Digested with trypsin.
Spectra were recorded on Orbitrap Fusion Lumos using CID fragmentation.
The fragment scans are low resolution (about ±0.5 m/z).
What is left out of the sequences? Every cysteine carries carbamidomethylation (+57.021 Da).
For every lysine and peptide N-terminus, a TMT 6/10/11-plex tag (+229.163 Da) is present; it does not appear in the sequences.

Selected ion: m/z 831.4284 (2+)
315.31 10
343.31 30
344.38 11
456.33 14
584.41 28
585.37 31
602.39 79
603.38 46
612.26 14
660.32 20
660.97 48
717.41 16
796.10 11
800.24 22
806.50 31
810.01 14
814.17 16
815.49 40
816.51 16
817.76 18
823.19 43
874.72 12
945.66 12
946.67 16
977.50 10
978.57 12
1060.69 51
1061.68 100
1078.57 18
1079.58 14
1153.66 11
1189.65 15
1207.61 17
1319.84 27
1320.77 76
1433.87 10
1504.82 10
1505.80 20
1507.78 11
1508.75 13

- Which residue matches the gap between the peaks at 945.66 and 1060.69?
  For a gap of 115.03, the match is aspartate (D), with residue mass 115.03.

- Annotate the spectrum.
  y5 602.39
y6 +D 717.41
y8 +ME 977.50
y9 +T 1078.57
y11 +LQ 1319.84
y11++ 660.32
b1 +L 343.31
b6 945.66
b7 +D 1060.69
y5-NH3 585.37
y10-NH3 1189.65
a1 315.31
b2 or y4-H2O 456.33
b3 or y5-H2O 584.41
y9 M+1 1079.58

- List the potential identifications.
  LLQTMEDQGNQR (prob. 99%)

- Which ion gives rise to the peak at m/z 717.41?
  That peak, m/z 717.41, is y6: the last 6 residues (DQGNQR), charge 1+.

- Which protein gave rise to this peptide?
  Importin-5 (IPO5, O00410), residues 446 to 457.